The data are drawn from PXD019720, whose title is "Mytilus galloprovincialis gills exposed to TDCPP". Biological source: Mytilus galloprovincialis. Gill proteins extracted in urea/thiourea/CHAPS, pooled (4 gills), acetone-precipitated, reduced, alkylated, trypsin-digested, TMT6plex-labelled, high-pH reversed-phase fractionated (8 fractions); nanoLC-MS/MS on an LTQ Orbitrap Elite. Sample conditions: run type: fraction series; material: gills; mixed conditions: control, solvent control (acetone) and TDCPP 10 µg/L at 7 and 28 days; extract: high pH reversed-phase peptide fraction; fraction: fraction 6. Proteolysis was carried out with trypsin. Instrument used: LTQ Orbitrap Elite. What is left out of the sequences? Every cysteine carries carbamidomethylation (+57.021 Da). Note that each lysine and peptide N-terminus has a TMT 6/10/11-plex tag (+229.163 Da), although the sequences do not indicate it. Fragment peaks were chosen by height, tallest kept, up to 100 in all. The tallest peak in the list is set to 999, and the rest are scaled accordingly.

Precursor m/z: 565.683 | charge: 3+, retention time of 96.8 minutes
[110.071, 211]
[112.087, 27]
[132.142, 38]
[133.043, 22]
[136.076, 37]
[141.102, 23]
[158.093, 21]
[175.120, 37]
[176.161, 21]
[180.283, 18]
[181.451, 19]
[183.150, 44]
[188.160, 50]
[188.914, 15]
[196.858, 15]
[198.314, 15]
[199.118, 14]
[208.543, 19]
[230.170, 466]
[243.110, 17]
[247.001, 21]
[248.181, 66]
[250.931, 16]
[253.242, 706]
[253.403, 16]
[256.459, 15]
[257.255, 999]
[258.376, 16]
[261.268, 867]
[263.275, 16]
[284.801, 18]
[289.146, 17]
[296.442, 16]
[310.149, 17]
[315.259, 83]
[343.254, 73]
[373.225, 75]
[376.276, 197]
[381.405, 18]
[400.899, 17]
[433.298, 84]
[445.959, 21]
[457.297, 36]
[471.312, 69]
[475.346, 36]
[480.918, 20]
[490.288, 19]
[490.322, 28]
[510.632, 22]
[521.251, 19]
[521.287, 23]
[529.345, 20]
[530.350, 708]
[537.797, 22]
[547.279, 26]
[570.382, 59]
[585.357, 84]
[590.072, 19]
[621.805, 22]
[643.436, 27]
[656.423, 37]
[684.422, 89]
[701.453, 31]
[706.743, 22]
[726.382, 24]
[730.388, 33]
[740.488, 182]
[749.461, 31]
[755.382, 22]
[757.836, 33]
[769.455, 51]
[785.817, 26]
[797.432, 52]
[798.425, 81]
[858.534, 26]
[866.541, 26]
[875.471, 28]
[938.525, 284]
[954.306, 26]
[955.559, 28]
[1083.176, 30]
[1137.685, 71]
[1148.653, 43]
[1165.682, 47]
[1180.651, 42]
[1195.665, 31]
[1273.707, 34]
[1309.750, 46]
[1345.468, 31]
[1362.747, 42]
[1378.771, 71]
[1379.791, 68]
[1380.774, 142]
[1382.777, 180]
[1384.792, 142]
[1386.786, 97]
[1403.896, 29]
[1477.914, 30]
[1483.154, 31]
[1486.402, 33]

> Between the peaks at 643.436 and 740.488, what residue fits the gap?
Spacing 97.052 -> proline (P), residue mass 97.053.

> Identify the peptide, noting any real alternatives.
IQNVRDPIPGK
Estimated confidence: almost certain

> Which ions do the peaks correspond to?
imm R-NH3 = 112.087, tag ion = 230.170, a1 = 315.259, b1 = 343.254, y1 = 376.276, y2 = 433.298, b2 = 471.312, y3 = 530.350, b3 = 585.357, y4 = 643.436, b4 = 684.422, y5 = 740.488, b6-NH3 = 938.525, b6 = 955.559, b8-NH3 = 1148.653, b8 = 1165.682

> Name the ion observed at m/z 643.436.
At m/z 643.436 the ion is y4, which denotes the last 4 residues (IPGK), charge 1+.